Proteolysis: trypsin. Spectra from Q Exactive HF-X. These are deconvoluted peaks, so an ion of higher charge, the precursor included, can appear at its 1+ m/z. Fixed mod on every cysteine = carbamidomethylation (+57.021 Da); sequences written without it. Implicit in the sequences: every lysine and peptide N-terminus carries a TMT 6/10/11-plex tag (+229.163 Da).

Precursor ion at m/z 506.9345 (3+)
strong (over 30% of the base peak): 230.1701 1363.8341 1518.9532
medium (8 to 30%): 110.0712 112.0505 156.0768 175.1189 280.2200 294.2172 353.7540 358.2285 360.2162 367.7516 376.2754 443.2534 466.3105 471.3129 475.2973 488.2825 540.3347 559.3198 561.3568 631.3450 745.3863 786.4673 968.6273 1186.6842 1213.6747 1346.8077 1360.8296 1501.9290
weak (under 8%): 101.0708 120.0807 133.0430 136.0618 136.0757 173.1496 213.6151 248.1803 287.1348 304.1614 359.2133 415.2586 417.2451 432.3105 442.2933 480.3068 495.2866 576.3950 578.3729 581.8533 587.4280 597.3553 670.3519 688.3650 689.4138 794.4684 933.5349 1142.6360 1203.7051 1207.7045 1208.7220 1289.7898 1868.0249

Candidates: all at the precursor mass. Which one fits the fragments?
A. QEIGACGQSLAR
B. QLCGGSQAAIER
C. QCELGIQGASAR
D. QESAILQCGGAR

Answer: B
Number of matched b and y ions: 3 for A, 10 for B, 2 for C and 2 for D.

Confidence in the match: 99%
Assigned peaks: immonium Q 101.0708, immonium C(cam) 133.0430, y1 175.1189, intact tag 230.1701, y2-NH3 287.1348, y2 304.1614, b1 358.2285, y3 417.2451, b2 471.3129, y4 488.2825, y5 559.3198, b3 631.3450, b4-H2O 670.3519, b4 688.3650, b5 745.3863